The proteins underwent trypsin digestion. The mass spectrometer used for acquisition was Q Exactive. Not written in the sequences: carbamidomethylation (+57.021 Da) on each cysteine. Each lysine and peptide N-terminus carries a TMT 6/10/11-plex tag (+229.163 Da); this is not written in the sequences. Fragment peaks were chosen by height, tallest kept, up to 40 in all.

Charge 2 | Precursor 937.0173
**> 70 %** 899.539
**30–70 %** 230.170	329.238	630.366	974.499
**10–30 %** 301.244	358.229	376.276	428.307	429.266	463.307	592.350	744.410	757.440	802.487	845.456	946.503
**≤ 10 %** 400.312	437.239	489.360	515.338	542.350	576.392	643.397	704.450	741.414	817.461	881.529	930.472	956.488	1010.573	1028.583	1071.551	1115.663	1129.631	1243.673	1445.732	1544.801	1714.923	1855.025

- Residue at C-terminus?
  K (lysine).

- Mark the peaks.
  376.276: y1; 463.307: y2; 592.350: y3; 802.487: y5; 899.539: y6; 1028.583: y7; 1129.631: y8; 1243.673: y9; 1445.732: y11; 1544.801: y12; 329.238: b1; 428.307: b2; 515.338: b3; 630.366: b4; 744.410: b5; 845.456: b6; 974.499: b7; 1071.551: b8; 881.529: y6-H2O; 1010.573: y7-H2O; 956.488: b7-H2O; 301.244: a1; 400.312: a2; 817.461: a6; 946.503: a7; 437.239: int(EPPI); 230.170: cleaved tag

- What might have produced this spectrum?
  1. VVSDNTEPPIESK, probability 99%

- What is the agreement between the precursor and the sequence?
  The computed m/z is 937.0196; the error is therefore -2.4 ppm.

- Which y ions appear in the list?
  y1, y2, y3, y5, y6, y7, y8, y9, y11 and y12.

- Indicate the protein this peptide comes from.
  MFS transporter (ACR79_06805, A0A0E7WF08), residues 189 to 201; number of other genes with the same peptide: 3.

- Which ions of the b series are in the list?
  b1, b2, b3, b4, b5, b6, b7 and b8.